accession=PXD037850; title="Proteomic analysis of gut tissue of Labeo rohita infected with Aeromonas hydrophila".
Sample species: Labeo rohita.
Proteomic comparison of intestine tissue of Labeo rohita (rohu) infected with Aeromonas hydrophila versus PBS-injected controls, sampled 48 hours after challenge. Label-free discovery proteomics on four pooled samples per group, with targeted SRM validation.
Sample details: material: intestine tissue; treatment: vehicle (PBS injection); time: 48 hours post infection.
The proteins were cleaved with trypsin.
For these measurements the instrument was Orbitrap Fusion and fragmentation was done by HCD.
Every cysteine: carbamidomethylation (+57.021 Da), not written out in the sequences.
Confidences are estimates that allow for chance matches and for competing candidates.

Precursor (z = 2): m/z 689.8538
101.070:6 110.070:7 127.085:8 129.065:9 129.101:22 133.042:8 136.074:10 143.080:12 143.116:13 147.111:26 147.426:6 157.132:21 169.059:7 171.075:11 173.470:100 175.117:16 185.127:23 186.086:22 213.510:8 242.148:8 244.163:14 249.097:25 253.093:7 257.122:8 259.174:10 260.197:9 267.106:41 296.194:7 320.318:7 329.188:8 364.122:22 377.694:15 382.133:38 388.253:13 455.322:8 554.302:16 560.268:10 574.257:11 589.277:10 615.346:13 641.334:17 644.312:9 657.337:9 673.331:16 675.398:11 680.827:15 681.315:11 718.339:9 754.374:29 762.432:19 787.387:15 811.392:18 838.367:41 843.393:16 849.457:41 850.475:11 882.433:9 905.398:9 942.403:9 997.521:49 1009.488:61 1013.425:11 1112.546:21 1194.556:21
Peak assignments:
101.07,Imm-Q
129.10,y1-H2O
133.04,Imm-C(cam)
147.11,y1
157.13,a2
185.13,b2
242.15,b3
257.12,int. AGQ
260.20,y2
388.25,y3
560.27,y10-H2O++
589.28,y11-NH3++
675.40,y6
762.43,y7
849.46,y8
1009.49,y9
1194.56,y11
First choice: LAGQCSSSTVQIK, near certain, 99%
Modifications: only the fixed ones
Theoretical neutral mass: 1377.6922 Da
Precursor error: +0.6 ppm
Intensity explained: 28%
Backbone bonds with an ion: 9 of 12
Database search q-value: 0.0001
Order taken from the database: L1-A2, S8-V10